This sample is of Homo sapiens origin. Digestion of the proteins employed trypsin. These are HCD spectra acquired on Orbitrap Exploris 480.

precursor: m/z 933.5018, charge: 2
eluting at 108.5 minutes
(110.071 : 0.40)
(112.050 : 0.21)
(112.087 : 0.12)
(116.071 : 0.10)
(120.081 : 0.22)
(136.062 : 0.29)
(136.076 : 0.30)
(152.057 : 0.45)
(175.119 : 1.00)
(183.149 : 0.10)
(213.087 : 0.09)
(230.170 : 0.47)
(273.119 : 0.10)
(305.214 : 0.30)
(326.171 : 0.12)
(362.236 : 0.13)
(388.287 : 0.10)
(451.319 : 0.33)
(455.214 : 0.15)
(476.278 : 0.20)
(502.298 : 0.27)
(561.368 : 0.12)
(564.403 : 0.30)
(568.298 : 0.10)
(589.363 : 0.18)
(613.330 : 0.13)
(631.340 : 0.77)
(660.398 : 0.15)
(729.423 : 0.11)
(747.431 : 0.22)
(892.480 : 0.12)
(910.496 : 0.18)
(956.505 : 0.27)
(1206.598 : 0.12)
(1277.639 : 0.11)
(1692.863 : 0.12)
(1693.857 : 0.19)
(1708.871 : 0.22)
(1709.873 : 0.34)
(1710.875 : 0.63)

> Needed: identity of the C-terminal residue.
R, arginine.

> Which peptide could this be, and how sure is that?
(+304.21)-GNLASYPIDELVDR, 99%

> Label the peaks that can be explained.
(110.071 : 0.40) none
(112.050 : 0.21) none
(112.087 : 0.12) R-NH3 immonium
(116.071 : 0.10) none
(120.081 : 0.22) none
(136.062 : 0.29) none
(136.076 : 0.30) Y immonium
(152.057 : 0.45) none
(175.119 : 1.00) y1
(183.149 : 0.10) none
(213.087 : 0.09) none
(230.170 : 0.47) none
(273.119 : 0.10) y2-NH3
(305.214 : 0.30) intact tag
(326.171 : 0.12) internal PID
(362.236 : 0.13) b1
(388.287 : 0.10) none
(451.319 : 0.33) none
(455.214 : 0.15) internal PIDE
(476.278 : 0.20) b2
(502.298 : 0.27) y4
(561.368 : 0.12) a3
(564.403 : 0.30) none
(568.298 : 0.10) internal PIDEL
(589.363 : 0.18) b3
(613.330 : 0.13) y5-H2O
(631.340 : 0.77) y5
(660.398 : 0.15) b4
(729.423 : 0.11) b5-H2O
(747.431 : 0.22) b5
(892.480 : 0.12) b6-H2O
(910.496 : 0.18) b6
(956.505 : 0.27) y8
(1206.598 : 0.12) y10
(1277.639 : 0.11) y11
(1692.863 : 0.12) none
(1693.857 : 0.19) none
(1708.871 : 0.22) none
(1709.873 : 0.34) none
(1710.875 : 0.63) none

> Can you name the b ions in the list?
b1, b2, b3, b4, b5 and b6.

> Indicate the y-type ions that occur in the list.
y1, y4, y5, y8, y10 and y11.

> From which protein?
Threonylcarbamoyladenosine tRNA methylthiotransferase (CDKAL1, Q5VV42), residues 228 to 241.